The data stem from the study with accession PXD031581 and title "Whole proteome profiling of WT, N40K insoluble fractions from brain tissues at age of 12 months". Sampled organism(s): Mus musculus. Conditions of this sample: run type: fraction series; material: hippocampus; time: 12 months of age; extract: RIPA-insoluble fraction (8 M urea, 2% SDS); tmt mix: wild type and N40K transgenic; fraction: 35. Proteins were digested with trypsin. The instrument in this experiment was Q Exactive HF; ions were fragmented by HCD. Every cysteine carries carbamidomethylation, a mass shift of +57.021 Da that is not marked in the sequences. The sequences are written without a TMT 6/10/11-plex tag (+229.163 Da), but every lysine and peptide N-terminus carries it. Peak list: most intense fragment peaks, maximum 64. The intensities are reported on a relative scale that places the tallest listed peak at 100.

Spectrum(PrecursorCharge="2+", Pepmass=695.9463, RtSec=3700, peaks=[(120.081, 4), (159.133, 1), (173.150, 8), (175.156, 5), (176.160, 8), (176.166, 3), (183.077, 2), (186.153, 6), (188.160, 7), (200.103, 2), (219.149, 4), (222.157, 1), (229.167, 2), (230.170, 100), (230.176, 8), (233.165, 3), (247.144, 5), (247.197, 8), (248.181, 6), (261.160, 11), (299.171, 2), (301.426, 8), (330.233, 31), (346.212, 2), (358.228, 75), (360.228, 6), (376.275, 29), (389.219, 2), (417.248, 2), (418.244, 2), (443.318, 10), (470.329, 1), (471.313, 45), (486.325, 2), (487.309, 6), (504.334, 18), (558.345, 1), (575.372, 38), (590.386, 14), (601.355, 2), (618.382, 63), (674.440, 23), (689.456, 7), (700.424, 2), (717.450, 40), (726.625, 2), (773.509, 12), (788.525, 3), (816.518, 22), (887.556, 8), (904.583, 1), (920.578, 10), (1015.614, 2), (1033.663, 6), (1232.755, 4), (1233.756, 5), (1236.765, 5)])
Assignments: intact tag at 230.170; b1 at 358.228; b3 at 618.382; b2 at 471.313; b4 at 717.450; y3 at 575.372; a1 at 330.233; y1 at 376.275; y4 at 674.440; b5 at 816.518; y2 at 504.334; a3 at 590.386; y5 at 773.509; int. LF at 261.160; a2 at 443.318; y6 at 920.578; b6 at 887.556; a4 at 689.456; y2-17 at 487.309; y7 at 1033.663; int. LFV at 360.228; int. FV at 247.144; imm(F) at 120.081; int. FV-28 at 219.149; a5 at 788.525; int. LF-28 at 233.165; int. FVV at 346.212; b7 at 1015.614; b3-17 at 601.355; int. FVVA at 417.248; b4-17 at 700.424; int. VAQ at 299.171; y2-18 at 486.325; int. AQ at 200.103; y3-17 at 558.345
Best candidate: QLFVVAQK, probability 99%
Modifications: only the fixed ones; Molecular formula: C60[13C]8H113N13[15N]2O15; Calculated monoisotopic mass: 1389.8750 Da; Mass error: +2.2 ppm; Share of listed intensity explained: 86%; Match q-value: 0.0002; Species: Mus musculus